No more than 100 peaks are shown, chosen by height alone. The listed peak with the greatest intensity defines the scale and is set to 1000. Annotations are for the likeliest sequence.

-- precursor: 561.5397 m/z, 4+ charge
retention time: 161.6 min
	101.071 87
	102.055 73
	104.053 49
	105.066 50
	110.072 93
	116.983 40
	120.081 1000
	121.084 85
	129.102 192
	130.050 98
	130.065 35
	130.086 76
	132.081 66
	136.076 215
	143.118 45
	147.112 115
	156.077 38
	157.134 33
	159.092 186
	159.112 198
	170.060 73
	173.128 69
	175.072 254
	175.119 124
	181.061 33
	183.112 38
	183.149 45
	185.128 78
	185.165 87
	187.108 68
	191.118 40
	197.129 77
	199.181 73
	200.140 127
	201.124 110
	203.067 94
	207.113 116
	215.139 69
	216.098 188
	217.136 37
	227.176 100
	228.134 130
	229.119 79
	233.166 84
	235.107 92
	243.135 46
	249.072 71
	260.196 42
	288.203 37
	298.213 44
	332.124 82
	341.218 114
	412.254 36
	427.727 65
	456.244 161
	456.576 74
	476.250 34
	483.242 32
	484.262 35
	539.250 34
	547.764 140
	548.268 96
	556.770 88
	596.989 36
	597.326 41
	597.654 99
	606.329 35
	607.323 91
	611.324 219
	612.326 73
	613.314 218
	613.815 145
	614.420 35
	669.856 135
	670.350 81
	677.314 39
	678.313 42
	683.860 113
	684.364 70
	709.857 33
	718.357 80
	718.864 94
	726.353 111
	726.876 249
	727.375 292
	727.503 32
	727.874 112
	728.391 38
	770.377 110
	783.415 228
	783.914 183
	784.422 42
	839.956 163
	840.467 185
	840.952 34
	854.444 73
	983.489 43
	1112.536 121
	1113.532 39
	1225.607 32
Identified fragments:
175.12: y(1)
611.32: y(5)
726.35: y(6)
854.44: y(7)
427.73: y(7) 2+
983.49: y(8)
1112.54: y(9)
556.77: y(9) 2+
1225.61: y(10)
613.31: y(10) 2+
669.86: y(11) 2+
726.88: y(12) 2+
783.42: y(13) 2+
839.96: y(14) 2+
203.07: b(2)
678.31: b(6)
483.24: y(8)-H2O 2+
547.76: y(9)-H2O 2+
718.36: y(12)-NH3 2+
332.12: b(3)-H2O
175.07: a(2)
199.18: internal-LI-CO
200.14: internal-IN-CO
207.11: internal-SF-CO
215.14: internal-LE-CO
216.10: internal-SQ
227.18: internal-LI
228.13: internal-IN
235.11: internal-SF
243.14: internal-LE
341.22: internal-LIN
476.25: internal-FSQL
101.07: imm Q
102.06: imm E
110.07: imm H
120.08: imm F
121.08: imm F isotope
548.27: y(9)-H2O 2+ isotope
612.33: y(5) isotope
613.82: y(10) 2+ isotope
718.86: y(12)-NH3 2+ isotope
727.38: y(12) 2+ isotope
727.87: y(12) 2+ 2nd isotope
783.91: y(13) 2+ isotope
784.42: y(13) 2+ 2nd isotope
1113.53: y(9) isotope
Possible peptides: {"DSFSQLINLLEEKDHEAVR": "99%"}
Modified residues: none
Theoretical neutral mass: 2242.1230 Da
Error: +3.0 ppm
Intensity explained: 61%
Protein: ADP-ribosylation factor-like protein 15 (ARL15, Q9NXU5)
Residues: 185-203
Species: Homo sapiens
Measured neutral mass: 2242.130 Da
Order not fixed by the main ion series: D1-S2, F3-Q5, H15-V18

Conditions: The sample originates from Homo sapiens. Sample details: material: prostate tissue, FFPE radical prostatectomy; extract: whole cell protein extract, FASP digest; method: super-SILAC spike-in, SAX fractionation, Q Exactive. Cleaved with trypsin. Fragmentation mode: HCD.